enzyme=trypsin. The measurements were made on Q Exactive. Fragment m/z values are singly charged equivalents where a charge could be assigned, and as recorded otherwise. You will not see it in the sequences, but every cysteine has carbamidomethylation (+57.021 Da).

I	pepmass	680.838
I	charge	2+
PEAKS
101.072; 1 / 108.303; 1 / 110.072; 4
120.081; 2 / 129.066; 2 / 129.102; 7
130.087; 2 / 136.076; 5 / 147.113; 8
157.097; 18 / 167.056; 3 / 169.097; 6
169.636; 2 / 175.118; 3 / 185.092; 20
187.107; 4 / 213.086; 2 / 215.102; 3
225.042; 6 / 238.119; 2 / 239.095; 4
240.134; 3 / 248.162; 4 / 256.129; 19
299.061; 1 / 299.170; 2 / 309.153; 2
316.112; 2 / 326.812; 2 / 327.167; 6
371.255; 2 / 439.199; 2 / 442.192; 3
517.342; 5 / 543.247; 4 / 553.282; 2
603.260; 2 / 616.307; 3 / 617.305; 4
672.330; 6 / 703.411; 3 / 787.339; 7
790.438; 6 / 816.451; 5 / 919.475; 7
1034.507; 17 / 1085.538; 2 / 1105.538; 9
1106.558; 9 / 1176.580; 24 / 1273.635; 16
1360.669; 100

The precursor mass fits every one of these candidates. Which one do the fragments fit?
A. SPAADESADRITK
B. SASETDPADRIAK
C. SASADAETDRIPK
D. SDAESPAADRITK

Result: A, SPAADESADRITK. Per candidate, the matched b and y ions number 15 for A, 2 for B, 2 for C and 5 for D.

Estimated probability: 0.99
Fragment matches: 147.113 [y1], 248.162 [y2], 517.342 [y4], 703.411 [y6], 790.438 [y7], 919.475 [y8], 1034.507 [y9], 1105.538 [y10], 553.282 [y10++], 1176.580 [y11], 1273.635 [y12], 185.092 [b2], 256.129 [b3], 327.167 [b4], 442.192 [b5], 129.102 [y1-H2O], 130.087 [y1-NH3], 238.119 [b3-H2O], 309.153 [b4-H2O], 157.097 [a2], 299.170 [a4], 672.330 [precursor-NH3++], 1360.669 [precursor], 169.097 [PA internal], 240.134 [PAA internal], 316.112 [ADE internal]